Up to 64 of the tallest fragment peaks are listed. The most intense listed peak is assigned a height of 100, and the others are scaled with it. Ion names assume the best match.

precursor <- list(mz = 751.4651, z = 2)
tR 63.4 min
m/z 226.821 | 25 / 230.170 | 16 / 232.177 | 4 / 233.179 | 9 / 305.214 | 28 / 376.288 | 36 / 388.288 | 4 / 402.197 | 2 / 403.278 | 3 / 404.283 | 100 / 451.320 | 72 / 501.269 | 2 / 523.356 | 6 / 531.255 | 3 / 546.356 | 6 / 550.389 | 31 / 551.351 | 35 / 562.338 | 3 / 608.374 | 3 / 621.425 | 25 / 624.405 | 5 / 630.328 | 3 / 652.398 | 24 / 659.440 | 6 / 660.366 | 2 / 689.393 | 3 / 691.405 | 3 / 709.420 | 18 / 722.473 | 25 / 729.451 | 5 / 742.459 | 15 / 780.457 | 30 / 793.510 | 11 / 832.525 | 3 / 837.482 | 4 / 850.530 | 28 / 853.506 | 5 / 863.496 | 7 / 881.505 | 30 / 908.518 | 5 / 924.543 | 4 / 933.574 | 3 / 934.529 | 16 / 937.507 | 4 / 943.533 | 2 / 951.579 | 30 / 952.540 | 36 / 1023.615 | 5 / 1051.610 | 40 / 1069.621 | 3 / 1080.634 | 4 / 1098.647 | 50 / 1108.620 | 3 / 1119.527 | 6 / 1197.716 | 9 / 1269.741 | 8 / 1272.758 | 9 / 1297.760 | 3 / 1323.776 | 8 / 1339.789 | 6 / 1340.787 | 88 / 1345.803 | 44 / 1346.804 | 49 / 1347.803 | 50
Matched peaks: 451.320 (y1+ +K(tmtpro)), 550.389 (y2+ +V), 621.425 (y3+ +A), 722.473 (y4+ +T), 793.510 (y5+ +A), 850.530 (y6+ +G), 951.579 (y7+ +T), 1098.647 (y8+ +F), 404.283 (b1+ +(tmtpro)-V), 551.351 (b2+ +F), 652.398 (b3+ +T), 709.420 (b4+ +G), 780.457 (b5+ +A), 881.505 (b6+ +T), 952.540 (b7+ +A), 1051.610 (b8+ +V), 832.525 (y6-H2O+), 933.574 (y7-H2O+), 1080.634 (y8-H2O+), 691.405 (b4-H2O+), 863.496 (b6-H2O+), 934.529 (b7-H2O+), 376.288 (a1+), 523.356 (a2+), 624.405 (a3+), 853.506 (a6+), 924.543 (a7+), 1023.615 (a8+), 742.459 (p-H2O++), 305.214 (cleaved tag)
Matches: {"(tmtpro)-VFTGATAVK(tmtpro)": 0.99}
Modifications: a TMTpro tag on the N-terminus and a TMTpro tag on K9
Monoisotopic mass: 1500.9161 Da
Mass error: -0.3 ppm
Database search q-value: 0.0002
Species: Bdellovibrio bacteriovorus
Residues whose order the peaks leave open: none

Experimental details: The sample originates from Bdellovibrio bacteriovorus HD100. Sample details: strain: HD100 and K-12 MG1655; material: cell pellet; genotype: wild type; medium: Ca/HEPES buffer. The proteins had been digested by trypsin. Recorded on Orbitrap Fusion Lumos.